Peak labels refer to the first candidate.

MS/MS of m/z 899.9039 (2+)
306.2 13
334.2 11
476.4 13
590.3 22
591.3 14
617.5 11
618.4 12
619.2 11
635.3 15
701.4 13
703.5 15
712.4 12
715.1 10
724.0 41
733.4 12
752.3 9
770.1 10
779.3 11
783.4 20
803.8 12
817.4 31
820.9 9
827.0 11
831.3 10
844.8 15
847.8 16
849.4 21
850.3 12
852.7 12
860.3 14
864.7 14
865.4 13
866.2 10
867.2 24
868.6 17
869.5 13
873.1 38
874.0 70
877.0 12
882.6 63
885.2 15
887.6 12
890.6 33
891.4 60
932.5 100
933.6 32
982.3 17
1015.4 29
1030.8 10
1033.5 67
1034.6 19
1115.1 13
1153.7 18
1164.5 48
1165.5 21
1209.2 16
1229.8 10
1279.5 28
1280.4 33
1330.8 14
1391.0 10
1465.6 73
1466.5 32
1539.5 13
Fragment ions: 306.2 a(2), 334.2 b(2), 476.4 y(4), 590.3 y(5), 635.3 b(5), 703.5 y(6), 733.4 y(13)++, 817.4 y(7), 849.4 b(7)-H2O, 850.3 b(7)-H2O isotope, 867.2 b(7), 890.6 prec-H2O++, 932.5 y(8), 933.6 y(8) isotope, 982.3 b(8), 1015.4 y(9)-H2O, 1033.5 y(9), 1034.6 y(9) isotope, 1164.5 y(10), 1165.5 y(10) isotope, 1279.5 y(11), 1465.6 y(13), 1466.5 y(13) isotope, 1539.5 b(13)
Leading candidate: WFGEDMTN(+0.98)NINSEIK
ID confidence: almost certain, 98%
Not ruled out: none close
Formula: C78H115N19O28S | Theoretical neutral mass: 1797.7880 Da | Cleavages seen: 10 of 14 | Precursor neutral mass: 1797.793 Da | Residues whose order the peaks leave open: W1-F2, G3-E4, S12-E13, I14-K15

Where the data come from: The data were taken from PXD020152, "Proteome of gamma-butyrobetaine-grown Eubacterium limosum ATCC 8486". Organism: Eubacterium limosum. Sample conditions: strain: ATCC 8486; genome: CP019962.1; material: cells; treatment: gamma-butyrobetaine as growth substrate; dose: 50 mM; medium: defined anaerobic low salt medium. Proteins were cut into peptides with trypsin. Measurements were performed with Orbitrap Fusion as the instrument. The fragment scans are low resolution (about ±0.5 m/z).